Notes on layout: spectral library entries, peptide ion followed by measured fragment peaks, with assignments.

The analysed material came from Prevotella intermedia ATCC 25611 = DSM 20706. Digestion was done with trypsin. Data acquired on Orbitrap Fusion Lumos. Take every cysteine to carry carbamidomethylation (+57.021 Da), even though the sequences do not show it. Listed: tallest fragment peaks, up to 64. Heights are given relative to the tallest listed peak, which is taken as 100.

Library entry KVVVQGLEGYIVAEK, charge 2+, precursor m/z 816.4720
101.071[7] "imm. Q"
101.107[10] "a1"
110.071[9]
120.080[10]
129.102[100] "y1-H2O"
130.086[12] "y1-NH3"
136.076[16] "imm. Y"
147.113[38] "y1"
171.149[13] "int(VV-CO)"
175.087[8]
178.247[14]
183.149[55]
195.113[7]
199.144[18] "int(VV)"
200.176[10] "a2"
210.160[9] "b2-H2O"
212.139[10]
228.134[11] "int(VQ)"
228.171[18] "b2"
240.134[7]
258.145[21] "y2-H2O"
276.156[14] "y2"
299.245[18] "a3"
309.229[19] "b3-H2O"
310.212[7] "b3-NH3"
327.203[10] "int(VVQ)"
327.239[42] "b3"
347.193[50] "y3"
398.314[20] "a4"
410.275[8]
426.308[23] "b4"
438.272[10]
446.262[46] "y4"
468.210[7]
554.367[9] "b5"
559.346[19] "y5"
595.321[7]
605.329[10]
631.275[11]
722.406[7] "y6"
733.389[7]
747.365[8]
779.431[25] "y7"
807.964[10] "parent-NH3^2"
853.514[9] "b8"
860.451[9]
908.471[22] "y8"
910.539[9] "b9"
959.523[8]
1021.560[12] "y9"
1073.597[25] "b10"
1078.579[56] "y10"
1186.684[23] "b11"
1187.683[24] "b11+i"
1189.613[30] "y11-NH3"
1206.635[28] "y11"
1207.638[34] "y11+i"
1285.751[10] "b12"
1286.751[13] "b12+i"
1305.706[38] "y12"
1306.708[50] "y12+i"
1357.810[7]
1404.775[21] "y13"
1405.775[31] "y13+i"
Certainty: confident, 99%

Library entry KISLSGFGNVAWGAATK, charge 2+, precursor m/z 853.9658
101.107[6] "a1"
120.080[4] "imm. F"
129.102[100] "y1-H2O"
130.086[7] "y1-NH3"
147.112[16] "y1"
159.091[13] "imm. W"
171.113[11] "int(VA)"
173.128[10] "int(IS-CO)"
197.165[20]
201.123[11] "int(IS)"
214.191[9] "a2"
224.175[9] "b2-H2O"
225.160[5] "b2-NH3"
230.149[8] "y2-H2O"
242.186[12] "b2"
248.160[33] "y2"
301.150[4] "int(GAAT)"
301.223[5] "a3"
312.192[4] "b3-NH3"
315.145[7] "int(AWG)"
319.198[21] "y3"
329.218[10] "b3"
386.183[4] "int(AWGA)"
390.235[12] "y4"
414.307[17] "a4"
442.302[5] "b4"
447.256[51] "y5"
464.252[4]
501.340[7] "a5"
529.335[5] "b5"
586.355[5] "b6"
633.335[41] "y6"
659.854[6]
704.372[33] "y7"
733.425[6] "b7"
762.382[5]
803.442[8] "y8"
819.380[4]
836.447[4]
844.959[9] "parent-H2O^2"
845.459[17] "parent-NH3^2"
904.489[9] "b9"
917.484[9] "y9"
974.505[26] "y10"
1003.558[10] "b10"
1074.594[22] "b11"
1121.570[12] "y11"
1178.595[26] "y12"
1179.599[27] "y12+i"
1247.615[4] "y13-H2O"
1248.618[5] "y13-H2O+i"
1260.667[5] "b12"
1261.668[5] "b12+i"
1265.627[38] "y13"
1266.629[38] "y13+i"
1378.708[11] "y14"
1379.711[13] "y14+i"
1447.732[6] "y15-H2O"
1448.729[6] "y15-NH3"
1459.768[5] "b15"
1465.743[31] "y15"
1466.744[53] "y15+i"
1578.821[7] "y16"
1579.829[11] "y16+i"
Certainty: confident, 99%